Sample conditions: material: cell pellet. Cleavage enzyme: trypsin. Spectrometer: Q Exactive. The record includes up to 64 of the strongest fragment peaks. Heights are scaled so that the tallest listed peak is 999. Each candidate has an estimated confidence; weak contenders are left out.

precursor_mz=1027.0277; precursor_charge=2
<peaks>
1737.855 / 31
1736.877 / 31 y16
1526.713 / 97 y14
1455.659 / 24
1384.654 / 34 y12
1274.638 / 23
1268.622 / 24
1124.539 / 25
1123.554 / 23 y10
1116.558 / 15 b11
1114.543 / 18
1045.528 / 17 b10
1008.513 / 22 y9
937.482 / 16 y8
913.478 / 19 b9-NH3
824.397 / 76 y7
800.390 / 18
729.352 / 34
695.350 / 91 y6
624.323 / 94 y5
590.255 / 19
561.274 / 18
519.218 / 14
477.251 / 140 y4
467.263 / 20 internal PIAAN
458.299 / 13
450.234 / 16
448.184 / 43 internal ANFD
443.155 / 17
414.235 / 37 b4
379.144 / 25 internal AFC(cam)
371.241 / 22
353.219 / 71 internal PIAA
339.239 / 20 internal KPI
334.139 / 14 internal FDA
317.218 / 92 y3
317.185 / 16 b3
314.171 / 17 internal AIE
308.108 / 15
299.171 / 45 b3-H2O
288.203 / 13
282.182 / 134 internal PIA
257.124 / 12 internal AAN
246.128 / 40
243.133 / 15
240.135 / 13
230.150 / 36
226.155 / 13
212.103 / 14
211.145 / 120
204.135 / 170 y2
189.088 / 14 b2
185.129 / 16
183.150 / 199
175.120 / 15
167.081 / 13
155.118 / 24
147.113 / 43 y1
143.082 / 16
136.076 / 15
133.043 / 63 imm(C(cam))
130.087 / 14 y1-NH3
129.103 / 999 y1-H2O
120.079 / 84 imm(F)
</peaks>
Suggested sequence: STKPIAANFDAIEAFC(cam)IGK
P(correct): 0.99
Calculated monoisotopic mass: 2052.0350 Da; Error: +2.8 ppm; Explained intensity: 75%; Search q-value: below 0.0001; Source protein: FMN-binding protein (FUT82_10680, A0A0B7GSV5); Residues: 119-137; Observed mass: 2052.041 Da; Residues the ladder does not order: S1-T2, N8-F9